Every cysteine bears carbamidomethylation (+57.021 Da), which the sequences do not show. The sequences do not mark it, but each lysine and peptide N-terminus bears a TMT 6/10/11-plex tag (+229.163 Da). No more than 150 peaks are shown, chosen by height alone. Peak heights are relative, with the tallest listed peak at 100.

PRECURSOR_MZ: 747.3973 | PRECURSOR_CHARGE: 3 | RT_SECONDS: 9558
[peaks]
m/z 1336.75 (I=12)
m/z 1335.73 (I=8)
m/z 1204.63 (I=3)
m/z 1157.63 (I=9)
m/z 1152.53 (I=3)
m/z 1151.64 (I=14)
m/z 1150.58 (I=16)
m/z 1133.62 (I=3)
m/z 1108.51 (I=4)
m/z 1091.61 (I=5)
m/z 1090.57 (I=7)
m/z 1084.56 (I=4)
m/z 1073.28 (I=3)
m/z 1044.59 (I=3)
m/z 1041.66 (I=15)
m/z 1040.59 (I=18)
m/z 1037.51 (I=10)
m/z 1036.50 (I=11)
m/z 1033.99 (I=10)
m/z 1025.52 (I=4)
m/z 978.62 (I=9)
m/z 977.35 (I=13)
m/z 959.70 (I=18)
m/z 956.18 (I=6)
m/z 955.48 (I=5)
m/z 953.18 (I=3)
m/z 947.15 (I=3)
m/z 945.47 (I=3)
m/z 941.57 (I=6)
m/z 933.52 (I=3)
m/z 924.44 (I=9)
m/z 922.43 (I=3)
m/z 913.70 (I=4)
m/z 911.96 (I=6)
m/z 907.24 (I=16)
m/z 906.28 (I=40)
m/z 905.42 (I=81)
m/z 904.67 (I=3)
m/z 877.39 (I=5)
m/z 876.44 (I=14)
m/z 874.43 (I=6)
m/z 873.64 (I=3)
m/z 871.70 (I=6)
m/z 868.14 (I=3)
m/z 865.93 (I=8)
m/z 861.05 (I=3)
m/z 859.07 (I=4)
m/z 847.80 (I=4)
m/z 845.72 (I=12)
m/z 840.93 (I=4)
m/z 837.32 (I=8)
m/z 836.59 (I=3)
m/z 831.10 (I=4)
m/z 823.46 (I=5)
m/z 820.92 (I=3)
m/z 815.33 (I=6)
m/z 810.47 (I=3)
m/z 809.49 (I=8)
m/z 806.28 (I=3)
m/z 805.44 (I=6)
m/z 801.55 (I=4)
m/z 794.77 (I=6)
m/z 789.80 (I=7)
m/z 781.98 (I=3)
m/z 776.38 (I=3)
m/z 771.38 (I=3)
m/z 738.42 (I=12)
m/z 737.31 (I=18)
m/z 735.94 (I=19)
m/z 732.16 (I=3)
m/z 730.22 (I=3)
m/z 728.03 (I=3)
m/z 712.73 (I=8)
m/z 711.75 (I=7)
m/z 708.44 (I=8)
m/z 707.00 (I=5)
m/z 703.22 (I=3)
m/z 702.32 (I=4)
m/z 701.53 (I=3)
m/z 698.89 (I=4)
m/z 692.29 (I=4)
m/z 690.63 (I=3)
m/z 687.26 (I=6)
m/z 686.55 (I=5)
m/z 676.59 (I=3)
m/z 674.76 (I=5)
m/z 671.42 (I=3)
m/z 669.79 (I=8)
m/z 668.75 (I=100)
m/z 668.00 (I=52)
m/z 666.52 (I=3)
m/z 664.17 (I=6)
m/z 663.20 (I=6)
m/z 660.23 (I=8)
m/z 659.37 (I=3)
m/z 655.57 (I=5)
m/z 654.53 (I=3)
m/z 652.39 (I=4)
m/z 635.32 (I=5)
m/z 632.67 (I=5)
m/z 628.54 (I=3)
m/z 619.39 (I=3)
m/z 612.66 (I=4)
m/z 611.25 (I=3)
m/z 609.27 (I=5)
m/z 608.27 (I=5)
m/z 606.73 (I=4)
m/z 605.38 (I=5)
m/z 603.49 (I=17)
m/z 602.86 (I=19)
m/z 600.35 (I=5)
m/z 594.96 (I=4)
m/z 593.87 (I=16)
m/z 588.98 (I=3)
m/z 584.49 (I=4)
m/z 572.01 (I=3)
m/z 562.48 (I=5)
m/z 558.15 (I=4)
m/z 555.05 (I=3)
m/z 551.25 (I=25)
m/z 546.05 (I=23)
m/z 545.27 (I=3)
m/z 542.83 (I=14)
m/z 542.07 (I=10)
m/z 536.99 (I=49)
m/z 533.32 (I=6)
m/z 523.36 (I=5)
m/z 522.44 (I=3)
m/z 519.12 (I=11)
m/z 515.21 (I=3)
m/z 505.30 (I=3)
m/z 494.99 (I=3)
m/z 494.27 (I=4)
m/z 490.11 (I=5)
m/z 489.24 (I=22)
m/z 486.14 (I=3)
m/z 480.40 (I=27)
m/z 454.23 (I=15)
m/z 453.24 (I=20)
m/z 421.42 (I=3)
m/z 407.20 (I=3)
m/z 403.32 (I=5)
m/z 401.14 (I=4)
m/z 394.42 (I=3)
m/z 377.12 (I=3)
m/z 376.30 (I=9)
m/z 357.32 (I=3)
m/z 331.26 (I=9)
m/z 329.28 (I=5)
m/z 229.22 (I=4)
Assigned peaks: 331.26: y3 +GVR; 494.27: y4 +Y; 551.25: y5 +G; 737.31: y6 +W; 905.42: y8 +PA; 453.24: y8^2; 1036.50: y9 +M; 519.12: y9^2; 1150.58: y10 +N; 605.38: b3 +FID; 692.29: b4 +S; 805.44: b5 +L; 876.44: b6 +A; 489.24: b7^2 +T; 1090.57: b8 +L; 1204.63: b9 +N; 602.86: b9^2; 1335.73: b10 +M; 668.75: b10^2; 845.72: b13^2 +PAW; 1033.99: b17^2; 593.87: b9-18^2; 806.28: b5 M+1; 877.39: b6 M+1; 906.28: y8 M+1; 1091.61: b8 M+1; 1151.64: y10 M+1
Ranking:
- FIDSLATLNMPAWGYGVR (confidence 0.99)
PTMs: only the fixed ones | Theoretical neutral mass: 2239.1663 Da | Precursor mass error: +1.7 ppm | Matched intensity: 38% | Cleavages seen: 13 of 17 | From protein: Alpha-1,4 glucan phosphorylase (PAPYR_3115, A0ABQ8UUU0) | Residues the ladder does not order: F1-D3, P11-A12, G16-V17

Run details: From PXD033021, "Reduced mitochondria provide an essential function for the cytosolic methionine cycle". Organism(s): Paratrimastix pyriformis. The sample: material: cells; tmt channels: differential centrifugation subcellular fractions (LOPIT). Proteins were digested with trypsin. Data were collected with CID fragmentation on Orbitrap Fusion. Fragment masses are of low resolution, good to about 0.5 m/z.